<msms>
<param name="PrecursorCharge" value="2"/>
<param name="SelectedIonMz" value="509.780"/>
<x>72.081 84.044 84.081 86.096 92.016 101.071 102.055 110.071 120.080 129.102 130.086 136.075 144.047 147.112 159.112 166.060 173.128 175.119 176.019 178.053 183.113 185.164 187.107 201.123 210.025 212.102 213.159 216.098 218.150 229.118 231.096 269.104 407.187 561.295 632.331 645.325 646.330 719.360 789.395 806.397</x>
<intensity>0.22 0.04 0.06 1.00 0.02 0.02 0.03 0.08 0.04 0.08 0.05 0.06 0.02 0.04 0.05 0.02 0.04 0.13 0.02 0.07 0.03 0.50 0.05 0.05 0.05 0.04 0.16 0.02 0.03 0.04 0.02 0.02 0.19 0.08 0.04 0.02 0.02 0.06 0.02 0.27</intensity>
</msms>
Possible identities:
1. IVSSAGSLER | very high, 99%
Modified residues: none | Molecular formula: C42H75N13O16 | Calculated mass: 1017.5455 Da | Matched intensity: 72% | Bonds covered: 5 of 9 | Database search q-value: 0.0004 | Protein match: Dedicator of cytokinesis protein 7 (Dock7, Q8R1A4) | Protein positions: 408-417 | Stretches of unproven order: I1-V2, G6-E9
Ion assignments:
V immonium: 72.08
E-H2O immonium: 84.04
L/I immonium: 86.10
E immonium: 102.06
int. VS-CO: 159.11
int. SL-CO: 173.13
y1: 175.12
int. SL-H2O: 183.11
a2: 185.16
int. VS: 187.11
int. SL: 201.12
b2: 213.16
int. SAG: 216.10
y5: 561.30
y6: 632.33
y7: 719.36
y8: 806.40

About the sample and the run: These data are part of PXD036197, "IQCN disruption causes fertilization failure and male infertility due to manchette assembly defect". The sample originates from Mus musculus. Sample conditions: strain: C57BL/6J; material: testis; time: 8 weeks of age; extract: calmodulin immunoprecipitation eluate. Enzyme: trypsin. Acquisition was done on Q Exactive HF. Charge deconvolution was applied to those fragments whose charge was readable.